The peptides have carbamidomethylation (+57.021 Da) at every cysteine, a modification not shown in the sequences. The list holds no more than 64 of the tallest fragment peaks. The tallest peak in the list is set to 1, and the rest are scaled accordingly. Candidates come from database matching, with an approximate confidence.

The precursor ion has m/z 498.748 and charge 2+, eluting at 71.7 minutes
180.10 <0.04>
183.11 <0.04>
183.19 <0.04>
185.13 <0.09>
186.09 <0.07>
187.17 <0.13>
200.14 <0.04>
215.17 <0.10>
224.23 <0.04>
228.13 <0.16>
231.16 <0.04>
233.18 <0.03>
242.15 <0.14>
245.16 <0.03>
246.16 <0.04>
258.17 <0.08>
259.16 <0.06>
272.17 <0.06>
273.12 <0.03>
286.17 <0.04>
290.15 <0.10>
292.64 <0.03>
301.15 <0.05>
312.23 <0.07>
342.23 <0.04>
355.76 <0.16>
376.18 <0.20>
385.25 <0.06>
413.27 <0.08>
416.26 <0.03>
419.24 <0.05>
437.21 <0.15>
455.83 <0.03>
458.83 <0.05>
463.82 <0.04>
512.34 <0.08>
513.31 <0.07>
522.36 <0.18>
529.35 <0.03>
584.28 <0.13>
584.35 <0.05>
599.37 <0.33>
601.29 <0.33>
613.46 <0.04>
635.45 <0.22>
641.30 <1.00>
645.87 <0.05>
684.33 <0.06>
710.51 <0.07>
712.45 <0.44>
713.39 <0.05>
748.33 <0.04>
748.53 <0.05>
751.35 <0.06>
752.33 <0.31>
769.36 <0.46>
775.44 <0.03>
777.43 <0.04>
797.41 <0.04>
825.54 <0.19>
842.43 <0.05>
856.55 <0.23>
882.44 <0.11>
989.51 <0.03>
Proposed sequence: [+43.0058]-ALQGFFDR (99%)
Formula: C45H65N13O13
Calculated mass: 995.4825 Da
Share of listed intensity explained: 39%
Taxon: Homo sapiens
Observed mass: 995.481 Da
Ion assignments: y_5 at 641.30, y_6 at 769.36, y_6-NH3 at 752.33, y_6-H2O^2 at 376.18, b_2 at 228.13, y_3 at 437.21, y_4 at 584.28, y_7 at 882.44, y_2 at 290.15, y_6-H2O at 751.35, a_2 at 200.14, y_2-NH3 at 273.12, y_4^2 at 292.64

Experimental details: Sampled organism(s): Homo sapiens. Conditions of this sample: strain: BT-474; material: cultured breast cancer cells; extract: full proteome, hydrophilic strong anion exchange fractionation; fraction: 10. The peptides result from digestion with trypsin. These are HCD spectra.